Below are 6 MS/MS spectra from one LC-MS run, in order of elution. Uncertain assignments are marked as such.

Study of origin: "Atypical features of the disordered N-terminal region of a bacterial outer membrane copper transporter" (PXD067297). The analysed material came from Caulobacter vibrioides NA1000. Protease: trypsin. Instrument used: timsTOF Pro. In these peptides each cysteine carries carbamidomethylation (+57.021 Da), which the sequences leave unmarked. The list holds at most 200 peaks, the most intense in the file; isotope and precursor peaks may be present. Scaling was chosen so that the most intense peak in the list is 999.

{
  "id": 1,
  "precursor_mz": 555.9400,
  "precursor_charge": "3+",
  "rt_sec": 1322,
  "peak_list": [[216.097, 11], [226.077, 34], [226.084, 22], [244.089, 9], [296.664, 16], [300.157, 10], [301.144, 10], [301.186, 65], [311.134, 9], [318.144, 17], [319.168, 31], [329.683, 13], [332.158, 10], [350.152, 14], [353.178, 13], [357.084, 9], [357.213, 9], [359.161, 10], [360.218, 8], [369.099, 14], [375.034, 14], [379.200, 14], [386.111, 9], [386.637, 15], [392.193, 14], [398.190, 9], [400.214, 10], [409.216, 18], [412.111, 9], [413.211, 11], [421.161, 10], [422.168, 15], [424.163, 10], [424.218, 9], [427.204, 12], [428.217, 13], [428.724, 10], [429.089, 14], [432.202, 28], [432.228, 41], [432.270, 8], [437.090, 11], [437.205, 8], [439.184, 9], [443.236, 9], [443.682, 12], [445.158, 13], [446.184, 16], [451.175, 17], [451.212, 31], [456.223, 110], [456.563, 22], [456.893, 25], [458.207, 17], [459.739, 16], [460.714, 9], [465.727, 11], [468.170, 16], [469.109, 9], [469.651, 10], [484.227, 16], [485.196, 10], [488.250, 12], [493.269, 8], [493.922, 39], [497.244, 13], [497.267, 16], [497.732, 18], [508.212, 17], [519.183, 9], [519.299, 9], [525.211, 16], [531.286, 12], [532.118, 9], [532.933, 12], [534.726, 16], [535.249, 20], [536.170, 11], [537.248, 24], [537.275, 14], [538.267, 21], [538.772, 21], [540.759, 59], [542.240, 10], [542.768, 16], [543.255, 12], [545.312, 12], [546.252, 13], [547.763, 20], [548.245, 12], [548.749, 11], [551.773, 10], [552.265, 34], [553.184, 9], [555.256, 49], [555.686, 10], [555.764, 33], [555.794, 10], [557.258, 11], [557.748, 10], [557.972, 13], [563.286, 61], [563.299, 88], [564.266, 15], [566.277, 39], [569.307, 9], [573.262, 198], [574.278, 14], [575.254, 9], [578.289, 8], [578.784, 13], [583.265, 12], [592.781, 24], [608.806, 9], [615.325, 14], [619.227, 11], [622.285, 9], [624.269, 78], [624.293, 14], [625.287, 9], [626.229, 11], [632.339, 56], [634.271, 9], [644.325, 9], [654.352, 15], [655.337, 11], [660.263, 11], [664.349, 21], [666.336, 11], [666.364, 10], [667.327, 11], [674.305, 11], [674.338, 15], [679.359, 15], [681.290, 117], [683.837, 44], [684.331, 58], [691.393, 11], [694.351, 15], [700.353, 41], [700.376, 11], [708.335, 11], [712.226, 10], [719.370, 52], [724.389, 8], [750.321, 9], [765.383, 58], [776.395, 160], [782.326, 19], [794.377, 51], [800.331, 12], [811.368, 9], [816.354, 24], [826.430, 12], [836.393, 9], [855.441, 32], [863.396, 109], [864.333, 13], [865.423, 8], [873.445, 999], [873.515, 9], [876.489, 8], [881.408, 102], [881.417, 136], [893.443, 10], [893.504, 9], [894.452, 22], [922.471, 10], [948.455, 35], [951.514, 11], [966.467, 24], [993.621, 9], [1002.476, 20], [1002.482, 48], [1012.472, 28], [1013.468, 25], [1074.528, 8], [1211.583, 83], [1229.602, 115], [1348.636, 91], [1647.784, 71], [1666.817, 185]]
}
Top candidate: ADIHGAVNSTHLMGSR
Confidence: leaning
Could also be: none
Observed mass: 1664.798 Da
Peaks accounted for: 300.157 is b3; 319.168 is y3; 392.193 is y7-H2O++; 432.202 is y4-H2O; 456.223 is y13+++; 493.922 is y14+++; 542.768 is y10-NH3++; 543.255 is b11-H2O++; 552.265 is b11++; 563.299 is y5; 578.289 is y11-NH3++; 608.806 is b12++; 664.349 is b7; 674.338 is b13++; 683.837 is y13++; 700.353 is y6; 865.423 is b9; 948.455 is b10-H2O; 966.467 is b10; 1002.476 is y9; 1211.583 is y12-H2O; 1229.602 is y12; 1348.636 is y13-H2O

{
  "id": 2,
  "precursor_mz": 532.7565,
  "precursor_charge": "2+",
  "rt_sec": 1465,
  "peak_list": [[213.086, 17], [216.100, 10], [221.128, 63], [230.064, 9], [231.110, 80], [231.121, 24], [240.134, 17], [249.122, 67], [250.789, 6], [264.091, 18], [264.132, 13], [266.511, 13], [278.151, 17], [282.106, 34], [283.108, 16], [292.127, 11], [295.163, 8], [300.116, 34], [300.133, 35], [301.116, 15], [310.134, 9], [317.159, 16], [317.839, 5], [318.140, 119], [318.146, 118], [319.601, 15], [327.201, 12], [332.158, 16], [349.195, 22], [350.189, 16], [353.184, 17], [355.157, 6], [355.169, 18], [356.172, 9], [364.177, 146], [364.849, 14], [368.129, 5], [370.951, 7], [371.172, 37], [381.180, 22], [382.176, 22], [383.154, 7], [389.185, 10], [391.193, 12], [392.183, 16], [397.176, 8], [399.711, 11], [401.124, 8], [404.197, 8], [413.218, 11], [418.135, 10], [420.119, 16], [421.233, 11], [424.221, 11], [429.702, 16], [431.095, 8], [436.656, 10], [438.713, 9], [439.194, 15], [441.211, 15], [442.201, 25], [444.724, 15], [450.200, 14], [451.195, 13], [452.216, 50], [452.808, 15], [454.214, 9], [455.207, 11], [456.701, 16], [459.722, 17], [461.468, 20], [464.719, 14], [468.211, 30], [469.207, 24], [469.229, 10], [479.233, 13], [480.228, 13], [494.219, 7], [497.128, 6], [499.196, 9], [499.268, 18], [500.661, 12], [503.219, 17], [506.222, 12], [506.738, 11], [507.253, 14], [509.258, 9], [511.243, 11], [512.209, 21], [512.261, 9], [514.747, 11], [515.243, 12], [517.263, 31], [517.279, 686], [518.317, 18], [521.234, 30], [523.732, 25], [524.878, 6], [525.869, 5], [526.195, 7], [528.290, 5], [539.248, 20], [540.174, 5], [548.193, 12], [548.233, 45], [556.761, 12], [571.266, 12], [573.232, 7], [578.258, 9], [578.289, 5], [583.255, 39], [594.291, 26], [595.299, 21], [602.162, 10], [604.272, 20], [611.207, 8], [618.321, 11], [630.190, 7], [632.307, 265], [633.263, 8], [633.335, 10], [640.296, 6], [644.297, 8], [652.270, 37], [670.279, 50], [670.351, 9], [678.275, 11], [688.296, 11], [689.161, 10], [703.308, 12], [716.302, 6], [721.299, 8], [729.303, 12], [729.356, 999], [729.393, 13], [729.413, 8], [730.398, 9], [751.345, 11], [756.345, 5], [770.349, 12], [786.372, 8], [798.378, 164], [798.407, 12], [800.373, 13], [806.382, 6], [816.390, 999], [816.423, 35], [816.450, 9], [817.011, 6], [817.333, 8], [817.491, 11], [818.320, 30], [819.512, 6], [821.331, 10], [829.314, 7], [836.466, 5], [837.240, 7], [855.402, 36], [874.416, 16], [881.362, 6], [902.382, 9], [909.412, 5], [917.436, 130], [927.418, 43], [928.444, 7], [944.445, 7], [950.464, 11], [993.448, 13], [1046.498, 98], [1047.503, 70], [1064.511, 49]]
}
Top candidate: FTSPDPAAMK
Confidence: confident
Could also be: none
Modifications: none; Formula: C47H73N11O15S; Error: -2.2 ppm; Bond coverage: 6 of 9; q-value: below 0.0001; From protein: 4-hydroxyphenylpyruvate dioxygenase (CCNA_02616, A0A0H3CB33); Observed mass: 1063.498 Da
Peaks accounted for: 213.086 is int. PD; 221.128 is a2; 231.110 is b2-H2O; 240.134 is int. PAA; 249.122 is b2; 278.151 is y2; 282.106 is int. SPD-H2O; 300.116 is int. SPD; 318.146 is b3-H2O; 355.157 is int. DPAA; 371.172 is int. PAAM; 452.216 is int. PDPAA; 517.279 is y5; 548.233 is b5; 583.255 is int. PDPAAM; 632.307 is y6; 729.356 is y7; 798.378 is y8-H2O; 816.390 is y8; 917.436 is y9

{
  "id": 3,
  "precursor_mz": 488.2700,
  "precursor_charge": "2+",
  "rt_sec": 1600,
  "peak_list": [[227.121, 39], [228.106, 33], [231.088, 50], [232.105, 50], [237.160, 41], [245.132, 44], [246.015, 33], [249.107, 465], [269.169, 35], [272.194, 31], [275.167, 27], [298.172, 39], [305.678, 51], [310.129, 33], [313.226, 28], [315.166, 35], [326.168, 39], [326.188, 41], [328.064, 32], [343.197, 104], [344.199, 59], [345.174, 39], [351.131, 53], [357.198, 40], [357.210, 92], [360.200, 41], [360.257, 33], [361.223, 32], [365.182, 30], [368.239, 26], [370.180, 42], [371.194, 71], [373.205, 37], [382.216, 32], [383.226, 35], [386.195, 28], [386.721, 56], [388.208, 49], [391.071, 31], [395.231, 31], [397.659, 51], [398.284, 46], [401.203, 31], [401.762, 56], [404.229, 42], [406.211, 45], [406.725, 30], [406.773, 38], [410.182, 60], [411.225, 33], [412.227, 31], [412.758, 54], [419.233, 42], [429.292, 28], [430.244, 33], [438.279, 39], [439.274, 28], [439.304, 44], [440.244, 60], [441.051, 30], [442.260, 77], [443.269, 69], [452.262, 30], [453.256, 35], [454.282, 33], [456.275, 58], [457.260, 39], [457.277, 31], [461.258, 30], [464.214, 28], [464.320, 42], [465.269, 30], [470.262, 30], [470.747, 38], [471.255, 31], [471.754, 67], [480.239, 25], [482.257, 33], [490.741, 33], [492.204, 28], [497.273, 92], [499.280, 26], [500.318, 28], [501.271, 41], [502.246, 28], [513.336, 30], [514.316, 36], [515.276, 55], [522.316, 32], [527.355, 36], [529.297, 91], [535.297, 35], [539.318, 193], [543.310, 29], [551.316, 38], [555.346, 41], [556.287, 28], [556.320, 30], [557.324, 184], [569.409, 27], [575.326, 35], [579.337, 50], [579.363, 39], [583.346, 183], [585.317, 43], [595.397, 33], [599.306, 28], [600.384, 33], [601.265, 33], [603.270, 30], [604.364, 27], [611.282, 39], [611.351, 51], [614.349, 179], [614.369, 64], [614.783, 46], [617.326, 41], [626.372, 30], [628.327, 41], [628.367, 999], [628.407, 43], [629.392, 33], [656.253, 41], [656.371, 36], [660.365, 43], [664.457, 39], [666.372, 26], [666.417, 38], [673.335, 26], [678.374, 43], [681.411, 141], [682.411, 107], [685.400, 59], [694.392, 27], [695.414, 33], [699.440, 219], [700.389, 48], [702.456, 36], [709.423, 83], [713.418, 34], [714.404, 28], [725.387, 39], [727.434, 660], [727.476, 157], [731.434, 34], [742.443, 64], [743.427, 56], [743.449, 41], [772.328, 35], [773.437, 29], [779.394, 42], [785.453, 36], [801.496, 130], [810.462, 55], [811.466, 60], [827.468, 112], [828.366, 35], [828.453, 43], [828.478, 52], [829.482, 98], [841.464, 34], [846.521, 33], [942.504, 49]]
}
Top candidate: VGASVTVLTE
Confidence: tentative
Could also be: none
Observed mass: 974.525 Da
Peaks accounted for: 249.107 is y2; 315.166 is b4; 461.258 is y4; 497.273 is b6-H2O; 515.276 is b6; 614.349 is b7; 699.440 is a8; 709.423 is b8-H2O; 727.434 is b8; 810.462 is b9-H2O

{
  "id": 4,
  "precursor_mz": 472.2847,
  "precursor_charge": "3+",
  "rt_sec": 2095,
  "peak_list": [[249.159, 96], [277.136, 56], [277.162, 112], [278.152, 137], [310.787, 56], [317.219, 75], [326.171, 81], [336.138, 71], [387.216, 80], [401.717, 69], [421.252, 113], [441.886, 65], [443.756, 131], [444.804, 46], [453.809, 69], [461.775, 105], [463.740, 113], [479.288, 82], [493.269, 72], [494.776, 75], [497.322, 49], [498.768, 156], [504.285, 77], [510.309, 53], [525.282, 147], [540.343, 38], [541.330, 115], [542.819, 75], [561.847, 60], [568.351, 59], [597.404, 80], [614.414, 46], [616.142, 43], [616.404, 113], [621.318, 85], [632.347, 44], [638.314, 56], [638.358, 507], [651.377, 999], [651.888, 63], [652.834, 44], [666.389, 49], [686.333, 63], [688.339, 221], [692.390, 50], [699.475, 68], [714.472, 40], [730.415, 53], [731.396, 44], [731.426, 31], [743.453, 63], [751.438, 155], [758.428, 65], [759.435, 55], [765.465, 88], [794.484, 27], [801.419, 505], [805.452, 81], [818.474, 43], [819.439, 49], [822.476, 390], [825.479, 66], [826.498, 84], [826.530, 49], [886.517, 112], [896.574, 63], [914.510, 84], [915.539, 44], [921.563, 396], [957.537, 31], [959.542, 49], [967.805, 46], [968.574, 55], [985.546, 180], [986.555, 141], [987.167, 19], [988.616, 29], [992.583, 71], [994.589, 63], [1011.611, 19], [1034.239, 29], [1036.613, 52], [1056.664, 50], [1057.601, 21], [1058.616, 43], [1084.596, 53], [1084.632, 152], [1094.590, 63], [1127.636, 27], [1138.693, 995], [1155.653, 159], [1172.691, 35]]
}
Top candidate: LYGVRPDIIAVAK
Confidence: confident
Could also be: none
Modifications: none; Formula: C66H111N17O17; Error: -1.5 ppm; Bond coverage: 7 of 12; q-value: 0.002; From protein: Acetylornithine aminotransferase 1 (argD1, Q9AAL3); Observed mass: 1413.832 Da
Peaks accounted for: 249.159 is a2; 317.219 is y3; 326.171 is int. PDI; 541.330 is y10++; 597.404 is y6-NH3; 614.414 is y6; 651.377 is y12++; 801.419 is b7; 826.498 is y8; 914.510 is b8; 1138.693 is y11

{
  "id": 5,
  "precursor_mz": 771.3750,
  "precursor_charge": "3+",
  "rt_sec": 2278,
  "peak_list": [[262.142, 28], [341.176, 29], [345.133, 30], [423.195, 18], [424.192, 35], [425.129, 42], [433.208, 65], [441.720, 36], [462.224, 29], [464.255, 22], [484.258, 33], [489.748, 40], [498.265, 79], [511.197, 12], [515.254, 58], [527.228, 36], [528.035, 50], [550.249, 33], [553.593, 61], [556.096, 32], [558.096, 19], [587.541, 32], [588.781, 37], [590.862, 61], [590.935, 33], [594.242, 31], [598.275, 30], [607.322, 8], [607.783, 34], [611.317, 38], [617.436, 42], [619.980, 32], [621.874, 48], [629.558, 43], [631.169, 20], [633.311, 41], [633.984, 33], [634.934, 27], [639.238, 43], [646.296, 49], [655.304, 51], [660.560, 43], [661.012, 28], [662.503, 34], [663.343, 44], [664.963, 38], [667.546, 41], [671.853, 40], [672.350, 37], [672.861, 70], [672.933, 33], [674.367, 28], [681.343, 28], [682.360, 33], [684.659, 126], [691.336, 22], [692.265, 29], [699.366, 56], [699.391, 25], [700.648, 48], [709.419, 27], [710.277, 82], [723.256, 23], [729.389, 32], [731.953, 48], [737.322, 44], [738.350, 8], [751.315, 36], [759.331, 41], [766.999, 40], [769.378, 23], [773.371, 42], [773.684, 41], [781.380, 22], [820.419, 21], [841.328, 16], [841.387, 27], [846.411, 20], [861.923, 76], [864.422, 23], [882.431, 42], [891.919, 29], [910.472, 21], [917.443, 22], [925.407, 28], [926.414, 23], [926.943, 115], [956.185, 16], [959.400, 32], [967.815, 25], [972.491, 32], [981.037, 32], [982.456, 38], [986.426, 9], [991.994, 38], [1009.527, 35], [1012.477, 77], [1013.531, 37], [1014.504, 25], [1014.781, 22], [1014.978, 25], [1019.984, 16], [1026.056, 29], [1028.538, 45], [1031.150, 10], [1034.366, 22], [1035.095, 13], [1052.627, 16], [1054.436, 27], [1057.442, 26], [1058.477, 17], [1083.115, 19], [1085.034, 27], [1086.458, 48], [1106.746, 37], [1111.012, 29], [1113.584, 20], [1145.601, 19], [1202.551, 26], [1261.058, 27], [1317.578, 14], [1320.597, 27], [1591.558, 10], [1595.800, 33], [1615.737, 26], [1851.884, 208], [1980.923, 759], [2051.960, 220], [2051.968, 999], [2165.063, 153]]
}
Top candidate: not identified
Observed mass: 2311.103 Da

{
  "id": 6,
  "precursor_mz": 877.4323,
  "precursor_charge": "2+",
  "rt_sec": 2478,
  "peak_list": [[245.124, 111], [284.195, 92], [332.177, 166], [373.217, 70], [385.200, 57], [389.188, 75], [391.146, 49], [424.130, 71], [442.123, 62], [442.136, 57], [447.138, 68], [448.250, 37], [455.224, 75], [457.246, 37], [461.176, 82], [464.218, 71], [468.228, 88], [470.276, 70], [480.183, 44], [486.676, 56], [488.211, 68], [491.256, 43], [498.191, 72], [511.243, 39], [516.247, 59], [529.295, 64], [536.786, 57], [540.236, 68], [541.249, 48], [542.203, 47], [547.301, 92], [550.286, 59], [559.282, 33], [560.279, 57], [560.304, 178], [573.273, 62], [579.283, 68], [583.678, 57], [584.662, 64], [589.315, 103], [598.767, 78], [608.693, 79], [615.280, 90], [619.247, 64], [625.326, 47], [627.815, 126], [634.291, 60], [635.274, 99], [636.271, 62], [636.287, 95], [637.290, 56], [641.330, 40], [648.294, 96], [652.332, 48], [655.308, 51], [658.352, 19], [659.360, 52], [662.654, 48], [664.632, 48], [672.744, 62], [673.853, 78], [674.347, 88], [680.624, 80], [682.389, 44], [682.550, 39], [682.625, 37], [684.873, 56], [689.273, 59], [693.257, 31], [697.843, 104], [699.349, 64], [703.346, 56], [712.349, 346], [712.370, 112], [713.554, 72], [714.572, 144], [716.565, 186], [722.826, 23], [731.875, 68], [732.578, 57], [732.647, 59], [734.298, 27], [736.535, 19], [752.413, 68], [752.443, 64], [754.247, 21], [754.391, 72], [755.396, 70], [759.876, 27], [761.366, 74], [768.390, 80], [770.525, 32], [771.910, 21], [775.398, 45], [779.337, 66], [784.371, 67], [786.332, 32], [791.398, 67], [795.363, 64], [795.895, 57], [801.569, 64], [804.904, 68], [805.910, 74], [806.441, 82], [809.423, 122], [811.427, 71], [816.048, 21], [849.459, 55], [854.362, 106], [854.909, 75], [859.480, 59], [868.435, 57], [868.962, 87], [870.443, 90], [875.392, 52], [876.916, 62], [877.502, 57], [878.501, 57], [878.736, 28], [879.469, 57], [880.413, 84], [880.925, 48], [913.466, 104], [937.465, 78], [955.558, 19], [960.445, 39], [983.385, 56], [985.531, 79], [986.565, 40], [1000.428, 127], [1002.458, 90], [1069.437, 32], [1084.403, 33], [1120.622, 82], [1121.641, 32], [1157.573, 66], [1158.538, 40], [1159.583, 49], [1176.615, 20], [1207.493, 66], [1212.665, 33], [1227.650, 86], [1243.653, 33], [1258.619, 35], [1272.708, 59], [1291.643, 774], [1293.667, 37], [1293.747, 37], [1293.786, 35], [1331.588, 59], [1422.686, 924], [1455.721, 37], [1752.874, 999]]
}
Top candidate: ILGAHM(+15.99)IGPNVGDMIAE
Confidence: leaning
Could also be: none
Observed mass: 1752.850 Da
Peaks accounted for: 284.195 is b3; 332.177 is y3; 560.304 is b11++; 635.274 is y6; 752.413 is b7; 759.876 is b15-NH3++; 768.390 is b15++; 809.423 is b8; 868.435 is prec-H2O++; 1002.458 is y10; 1159.583 is b12-NH3; 1176.615 is b12; 1227.650 is b13-CH4SO; 1291.643 is b13; 1422.686 is b14